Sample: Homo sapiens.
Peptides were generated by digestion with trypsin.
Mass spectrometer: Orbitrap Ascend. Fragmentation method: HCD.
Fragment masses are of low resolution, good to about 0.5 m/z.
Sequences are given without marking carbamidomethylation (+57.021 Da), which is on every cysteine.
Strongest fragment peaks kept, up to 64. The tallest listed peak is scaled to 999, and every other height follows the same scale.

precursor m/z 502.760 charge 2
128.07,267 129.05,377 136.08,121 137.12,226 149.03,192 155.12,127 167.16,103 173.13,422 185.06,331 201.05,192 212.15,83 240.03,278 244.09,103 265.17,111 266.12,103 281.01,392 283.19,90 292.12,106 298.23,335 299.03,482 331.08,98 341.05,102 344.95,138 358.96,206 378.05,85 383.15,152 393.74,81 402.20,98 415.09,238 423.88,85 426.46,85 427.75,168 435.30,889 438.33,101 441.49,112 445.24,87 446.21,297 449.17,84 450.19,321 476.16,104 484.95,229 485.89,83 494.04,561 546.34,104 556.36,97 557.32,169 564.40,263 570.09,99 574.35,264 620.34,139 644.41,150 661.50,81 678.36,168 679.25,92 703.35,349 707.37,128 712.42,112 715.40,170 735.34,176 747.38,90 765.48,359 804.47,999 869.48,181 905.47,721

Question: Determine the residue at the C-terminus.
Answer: Lysine, written K.

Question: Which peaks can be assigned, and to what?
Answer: 155.12 (y1 +K(+8.01)); 283.19 (y2 +Q); 446.21 (y3 +Y); 574.35 (y4 +Q); 703.35 (y5 +E); 804.47 (y6 +T); 905.47 (y7 +T); 201.05 (b2 +VT); 137.12 (y1-H2O); 265.17 (y2-H2O); 557.32 (y4-NH3); 173.13 (a2); 494.04 (precursor-H2O^2); 136.08 (imm Y)

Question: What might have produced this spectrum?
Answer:
- VTTEQYQK(+8.01): 99%